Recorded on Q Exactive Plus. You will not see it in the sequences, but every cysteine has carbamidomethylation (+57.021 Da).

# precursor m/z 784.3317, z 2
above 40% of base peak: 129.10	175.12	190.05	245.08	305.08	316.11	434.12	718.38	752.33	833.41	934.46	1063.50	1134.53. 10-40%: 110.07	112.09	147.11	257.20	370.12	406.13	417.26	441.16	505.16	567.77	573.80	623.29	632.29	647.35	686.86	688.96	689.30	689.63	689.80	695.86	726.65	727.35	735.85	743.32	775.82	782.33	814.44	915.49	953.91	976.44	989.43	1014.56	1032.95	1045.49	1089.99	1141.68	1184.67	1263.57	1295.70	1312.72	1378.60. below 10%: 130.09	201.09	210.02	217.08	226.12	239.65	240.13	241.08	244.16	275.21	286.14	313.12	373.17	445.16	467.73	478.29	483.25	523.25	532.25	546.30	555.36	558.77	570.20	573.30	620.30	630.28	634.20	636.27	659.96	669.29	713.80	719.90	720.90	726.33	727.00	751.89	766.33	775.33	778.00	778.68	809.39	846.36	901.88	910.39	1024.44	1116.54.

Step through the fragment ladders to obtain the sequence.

Precursor at m/z 784.3317 and 2+, hence neutral mass 1566.649 Da.

Reading from the C-terminal end, the y series starts at water plus a proton (19.018):
y1 175.12: +156.10 = R
y3 417.26: +242.14 = a gap consistent with E + L/I, or K + N
y4 546.30: +129.04 = E
y5 647.35: +101.05 = T
y6 718.38: +71.03 = A
y7 833.41: +115.03 = D
y8 934.46: +101.05 = T
y9 1063.50: +129.04 = E
y10 1134.53: +71.03 = A
y11 1263.57: +129.04 = E
y12 1378.60: +115.03 = D
From the last y ion to the whole peptide (MH+): 189.06 = M(+15.99) with the terminal +42.01

Stepping through the b ions from the N-terminus, beginning from a proton (1.007):
b1 190.05: +189.04 = M(+15.99) with the terminal +42.01
b2 305.08: +115.03 = D
b3 434.12: +129.04 = E
b4 505.16: +71.04 = A
b5 634.20: +129.04 = E

Reading, N- to C-terminus: (ac)-M(ox)DEAETDATE<gap 242.14>R (unresolved stretches are given as masses).

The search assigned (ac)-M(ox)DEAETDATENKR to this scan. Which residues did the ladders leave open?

NK weighs 242.138, for the gap of 242.14.
The peptide's calculated mass is 1566.647 Da.

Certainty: confident, 99%
Peak labels: 112.09 (immonium R-17); 175.12 (y1); 190.05 (b1); 201.09 (internal-EA); 217.08 (internal-TD); 241.08 (b2-64); 245.08 (internal-DE); 305.08 (b2); 316.11 (internal-DEA); 370.12 (b3-64); 406.13 (a3); 417.26 (y3); 434.12 (b3); 441.16 (b4-64); 445.16 (internal-DEAE); 467.73 (y8^2+); 505.16 (b4); 523.25 (y9-18^2+); 532.25 (y9^2+); 546.30 (y4); 558.77 (y10-18^2+); 567.77 (y10^2+); 570.20 (b5-64); 623.29 (y11-18^2+); 632.29 (y11^2+); 634.20 (b5); 647.35 (y5); 689.80 (y12^2+); 718.38 (y6); 752.33 (p-64^2+); 775.82 (p-17^2+); 833.41 (y7); 934.46 (y8); 1045.49 (y9-18); 1063.50 (y9); 1134.53 (y10); 1263.57 (y11); 1378.60 (y12)